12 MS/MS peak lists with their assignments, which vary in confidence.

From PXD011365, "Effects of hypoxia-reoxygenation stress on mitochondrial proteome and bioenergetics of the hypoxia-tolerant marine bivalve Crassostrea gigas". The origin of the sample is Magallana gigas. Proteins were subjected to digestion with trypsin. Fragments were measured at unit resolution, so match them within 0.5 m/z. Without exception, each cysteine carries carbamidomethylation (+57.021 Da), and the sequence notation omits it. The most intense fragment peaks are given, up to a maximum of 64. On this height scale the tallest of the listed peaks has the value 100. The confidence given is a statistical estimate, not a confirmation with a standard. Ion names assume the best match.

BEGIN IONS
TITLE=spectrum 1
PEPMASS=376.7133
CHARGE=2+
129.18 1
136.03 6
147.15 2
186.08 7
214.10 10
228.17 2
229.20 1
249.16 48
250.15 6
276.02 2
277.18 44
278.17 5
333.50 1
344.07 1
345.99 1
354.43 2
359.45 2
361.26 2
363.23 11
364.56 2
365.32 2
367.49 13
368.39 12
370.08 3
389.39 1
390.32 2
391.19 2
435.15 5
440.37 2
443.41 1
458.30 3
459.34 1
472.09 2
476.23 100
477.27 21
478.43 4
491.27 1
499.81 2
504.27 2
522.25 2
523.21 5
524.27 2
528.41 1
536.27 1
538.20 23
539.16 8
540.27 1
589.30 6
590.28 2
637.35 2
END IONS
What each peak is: none
Putative IDs: unassigned

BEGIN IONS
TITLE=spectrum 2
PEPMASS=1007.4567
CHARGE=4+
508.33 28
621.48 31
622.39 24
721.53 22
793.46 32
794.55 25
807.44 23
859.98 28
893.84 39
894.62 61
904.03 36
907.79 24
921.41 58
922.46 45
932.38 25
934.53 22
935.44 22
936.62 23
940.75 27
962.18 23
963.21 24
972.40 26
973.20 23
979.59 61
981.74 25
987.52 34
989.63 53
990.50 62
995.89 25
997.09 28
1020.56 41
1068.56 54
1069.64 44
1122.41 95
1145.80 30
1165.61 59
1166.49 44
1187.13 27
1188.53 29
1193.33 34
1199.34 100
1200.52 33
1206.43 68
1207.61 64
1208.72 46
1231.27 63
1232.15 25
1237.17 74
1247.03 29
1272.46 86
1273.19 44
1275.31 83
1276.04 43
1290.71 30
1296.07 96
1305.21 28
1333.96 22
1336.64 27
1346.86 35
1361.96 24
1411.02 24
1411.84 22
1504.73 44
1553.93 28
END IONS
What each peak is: none
Putative IDs: none found

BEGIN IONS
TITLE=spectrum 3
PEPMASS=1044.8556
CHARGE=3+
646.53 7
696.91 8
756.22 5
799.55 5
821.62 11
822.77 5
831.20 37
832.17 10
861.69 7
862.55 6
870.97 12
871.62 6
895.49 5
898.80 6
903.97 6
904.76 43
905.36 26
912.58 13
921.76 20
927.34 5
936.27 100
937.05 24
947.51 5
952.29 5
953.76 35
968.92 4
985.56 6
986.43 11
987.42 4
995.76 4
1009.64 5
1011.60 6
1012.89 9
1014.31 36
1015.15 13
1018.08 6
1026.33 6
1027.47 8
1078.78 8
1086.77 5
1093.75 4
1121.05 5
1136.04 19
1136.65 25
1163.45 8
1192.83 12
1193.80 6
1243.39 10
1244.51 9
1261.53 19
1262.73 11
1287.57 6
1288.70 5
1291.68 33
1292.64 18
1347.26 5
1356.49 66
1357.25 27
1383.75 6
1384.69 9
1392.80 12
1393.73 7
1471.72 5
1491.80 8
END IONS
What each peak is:
y7: 799.55
y9 +PD: 1011.60
y15++: 831.20
y17++ +PI: 936.27
y18++ +V: 985.56
y19++ +G: 1014.31
y20++ +E: 1078.78
y21++ +D: 1136.04
y22++ +L: 1192.83
y23++ +T: 1243.39
y25++ +PE: 1356.49
y25+++: 904.76
y26+++ +F: 953.76
b12: 1261.53
b14 +PI: 1471.72
b12 13C: 1262.73
Putative IDs:
1) AAMFPETLDEGVPIPSTQVHPDQPTAVQR with an M+1 precursor: 0.90
Modifications: none

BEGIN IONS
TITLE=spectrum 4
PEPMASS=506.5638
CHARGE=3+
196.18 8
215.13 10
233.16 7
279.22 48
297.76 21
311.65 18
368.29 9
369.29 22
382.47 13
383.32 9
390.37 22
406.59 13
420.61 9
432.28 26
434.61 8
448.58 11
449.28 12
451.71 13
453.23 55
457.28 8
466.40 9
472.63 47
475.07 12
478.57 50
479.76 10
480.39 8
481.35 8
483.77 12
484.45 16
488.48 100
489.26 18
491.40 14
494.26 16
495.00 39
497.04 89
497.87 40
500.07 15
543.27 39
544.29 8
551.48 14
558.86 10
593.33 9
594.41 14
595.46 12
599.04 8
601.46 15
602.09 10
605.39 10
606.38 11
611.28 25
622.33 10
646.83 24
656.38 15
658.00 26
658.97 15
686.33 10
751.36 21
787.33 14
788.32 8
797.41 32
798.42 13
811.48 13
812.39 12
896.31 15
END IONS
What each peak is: none
Putative IDs: no reliable match

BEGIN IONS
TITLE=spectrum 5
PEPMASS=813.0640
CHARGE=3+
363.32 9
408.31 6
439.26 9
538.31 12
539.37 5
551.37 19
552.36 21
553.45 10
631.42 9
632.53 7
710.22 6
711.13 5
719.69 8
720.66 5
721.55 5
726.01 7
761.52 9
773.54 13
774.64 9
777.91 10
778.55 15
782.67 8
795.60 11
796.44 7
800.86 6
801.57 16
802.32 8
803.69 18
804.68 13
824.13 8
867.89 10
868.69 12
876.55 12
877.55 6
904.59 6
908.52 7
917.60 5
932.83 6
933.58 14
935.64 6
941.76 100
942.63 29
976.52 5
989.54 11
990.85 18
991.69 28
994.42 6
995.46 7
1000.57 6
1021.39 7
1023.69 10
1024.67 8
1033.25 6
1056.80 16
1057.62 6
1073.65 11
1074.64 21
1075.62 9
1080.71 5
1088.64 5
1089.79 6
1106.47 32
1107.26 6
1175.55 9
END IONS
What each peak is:
y7: 773.54
y14++: 803.69
y15++ +E: 867.89
y16++ +F: 941.76
y17++ +V: 990.85
y18++ +M: 1056.80
y19++ +V: 1106.47
b4-H2O: 439.26
b5-H2O: 538.31
b17-H2O++: 1023.69
b5-H2O 13C: 539.37
Putative IDs:
1) EPVMVFEGQEKENFWNVLGGK: 0.98
Modifications: none

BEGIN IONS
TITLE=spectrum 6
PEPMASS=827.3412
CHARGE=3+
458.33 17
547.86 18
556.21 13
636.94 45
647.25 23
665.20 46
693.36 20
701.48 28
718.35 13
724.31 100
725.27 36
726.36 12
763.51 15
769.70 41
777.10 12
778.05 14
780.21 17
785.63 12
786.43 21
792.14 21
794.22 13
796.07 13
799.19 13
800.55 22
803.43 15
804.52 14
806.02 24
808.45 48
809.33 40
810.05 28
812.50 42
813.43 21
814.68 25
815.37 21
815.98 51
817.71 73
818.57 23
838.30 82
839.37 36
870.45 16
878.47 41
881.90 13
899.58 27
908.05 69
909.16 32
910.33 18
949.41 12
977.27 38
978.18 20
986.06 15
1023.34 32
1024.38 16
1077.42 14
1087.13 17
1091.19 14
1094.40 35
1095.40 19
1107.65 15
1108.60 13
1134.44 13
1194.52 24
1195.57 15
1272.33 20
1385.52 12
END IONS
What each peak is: none
Putative IDs: no reliable match

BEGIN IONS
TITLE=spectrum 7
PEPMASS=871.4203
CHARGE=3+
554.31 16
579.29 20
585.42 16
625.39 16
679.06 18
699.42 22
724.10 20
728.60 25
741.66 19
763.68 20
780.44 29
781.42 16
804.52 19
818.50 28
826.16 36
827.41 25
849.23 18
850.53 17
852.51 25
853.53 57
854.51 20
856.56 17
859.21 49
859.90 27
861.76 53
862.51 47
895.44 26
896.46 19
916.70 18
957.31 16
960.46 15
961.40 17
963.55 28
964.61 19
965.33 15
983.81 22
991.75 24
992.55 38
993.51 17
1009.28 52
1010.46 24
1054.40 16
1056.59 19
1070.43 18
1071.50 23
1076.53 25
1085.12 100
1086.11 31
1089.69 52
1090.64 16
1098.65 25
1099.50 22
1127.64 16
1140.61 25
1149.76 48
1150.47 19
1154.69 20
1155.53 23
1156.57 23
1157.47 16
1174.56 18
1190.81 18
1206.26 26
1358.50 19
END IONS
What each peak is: none
Putative IDs: not identified

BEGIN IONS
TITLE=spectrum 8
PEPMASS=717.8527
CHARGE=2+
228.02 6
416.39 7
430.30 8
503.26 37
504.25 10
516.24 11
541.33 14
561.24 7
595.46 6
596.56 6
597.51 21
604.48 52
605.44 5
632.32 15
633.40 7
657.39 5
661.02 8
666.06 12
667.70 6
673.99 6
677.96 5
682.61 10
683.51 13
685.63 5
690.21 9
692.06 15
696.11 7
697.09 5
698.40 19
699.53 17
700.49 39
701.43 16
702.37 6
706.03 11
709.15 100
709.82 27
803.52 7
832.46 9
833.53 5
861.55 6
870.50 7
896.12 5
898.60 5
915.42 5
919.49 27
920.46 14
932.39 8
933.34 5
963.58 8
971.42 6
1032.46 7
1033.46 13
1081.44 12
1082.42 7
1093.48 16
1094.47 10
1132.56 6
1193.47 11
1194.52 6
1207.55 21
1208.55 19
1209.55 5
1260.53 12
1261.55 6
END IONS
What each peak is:
y7++: 416.39
y9 +M[+15.9949]D: 1093.48
y10 +N: 1207.55
y10++: 604.48
b2 +IN: 228.02
b10: 1132.56
b11 +K: 1260.53
parent-H2O++: 709.15
y9 13C: 1094.47
y10 13C: 1208.55
b11 13C: 1261.55
Putative IDs:
1) INNM[+15.9949]DVTNVDKR: 0.35

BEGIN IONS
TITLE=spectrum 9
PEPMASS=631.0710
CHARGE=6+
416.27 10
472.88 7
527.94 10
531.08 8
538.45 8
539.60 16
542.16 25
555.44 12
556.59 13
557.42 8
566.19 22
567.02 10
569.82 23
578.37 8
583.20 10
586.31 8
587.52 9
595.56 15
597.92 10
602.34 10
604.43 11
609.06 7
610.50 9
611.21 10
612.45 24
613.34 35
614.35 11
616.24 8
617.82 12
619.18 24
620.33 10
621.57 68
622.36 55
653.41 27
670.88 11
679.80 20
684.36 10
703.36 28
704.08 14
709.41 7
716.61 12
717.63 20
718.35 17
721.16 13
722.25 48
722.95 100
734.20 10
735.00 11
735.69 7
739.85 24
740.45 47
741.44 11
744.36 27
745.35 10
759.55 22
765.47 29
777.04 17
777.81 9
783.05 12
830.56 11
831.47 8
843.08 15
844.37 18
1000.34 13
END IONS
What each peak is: none
Putative IDs: unassigned

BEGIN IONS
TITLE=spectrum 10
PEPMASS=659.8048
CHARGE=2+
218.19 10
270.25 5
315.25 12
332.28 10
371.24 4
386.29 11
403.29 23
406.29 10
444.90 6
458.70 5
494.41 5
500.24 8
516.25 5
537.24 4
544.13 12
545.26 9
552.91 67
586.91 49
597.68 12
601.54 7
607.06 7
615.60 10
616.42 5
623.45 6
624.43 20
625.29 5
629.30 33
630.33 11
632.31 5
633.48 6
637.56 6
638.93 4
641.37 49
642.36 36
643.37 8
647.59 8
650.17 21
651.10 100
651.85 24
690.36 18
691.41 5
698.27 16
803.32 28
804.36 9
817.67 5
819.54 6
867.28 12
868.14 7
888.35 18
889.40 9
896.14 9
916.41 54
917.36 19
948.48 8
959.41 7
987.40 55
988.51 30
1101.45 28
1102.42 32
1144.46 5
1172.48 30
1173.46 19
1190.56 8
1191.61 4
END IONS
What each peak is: none
Putative IDs: no peptide assigned

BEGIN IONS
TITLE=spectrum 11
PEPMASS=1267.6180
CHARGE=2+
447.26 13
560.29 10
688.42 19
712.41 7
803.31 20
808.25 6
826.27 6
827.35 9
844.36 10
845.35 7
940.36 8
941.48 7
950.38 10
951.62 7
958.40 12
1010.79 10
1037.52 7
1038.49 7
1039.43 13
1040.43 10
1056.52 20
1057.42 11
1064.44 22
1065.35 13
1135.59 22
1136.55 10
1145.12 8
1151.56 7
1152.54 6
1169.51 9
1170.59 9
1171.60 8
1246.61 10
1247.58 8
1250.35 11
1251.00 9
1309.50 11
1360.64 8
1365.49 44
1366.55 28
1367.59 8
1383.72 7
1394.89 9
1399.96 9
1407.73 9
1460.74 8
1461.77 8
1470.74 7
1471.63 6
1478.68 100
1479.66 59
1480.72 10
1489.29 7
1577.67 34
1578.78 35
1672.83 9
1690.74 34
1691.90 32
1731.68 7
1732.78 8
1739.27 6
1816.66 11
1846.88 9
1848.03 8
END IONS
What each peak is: none
Putative IDs: none found

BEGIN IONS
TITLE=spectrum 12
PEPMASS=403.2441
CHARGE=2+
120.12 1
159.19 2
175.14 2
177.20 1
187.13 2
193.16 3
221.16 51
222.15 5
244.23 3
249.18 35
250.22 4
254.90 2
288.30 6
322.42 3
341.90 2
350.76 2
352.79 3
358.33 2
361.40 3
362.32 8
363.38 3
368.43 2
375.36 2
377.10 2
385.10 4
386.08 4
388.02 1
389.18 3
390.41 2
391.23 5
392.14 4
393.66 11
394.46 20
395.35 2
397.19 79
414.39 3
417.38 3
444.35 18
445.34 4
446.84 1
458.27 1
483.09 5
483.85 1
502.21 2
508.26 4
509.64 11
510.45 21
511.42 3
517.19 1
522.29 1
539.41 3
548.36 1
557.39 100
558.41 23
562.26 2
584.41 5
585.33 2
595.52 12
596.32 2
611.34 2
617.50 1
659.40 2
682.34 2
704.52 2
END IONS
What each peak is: none
Putative IDs: no reliable match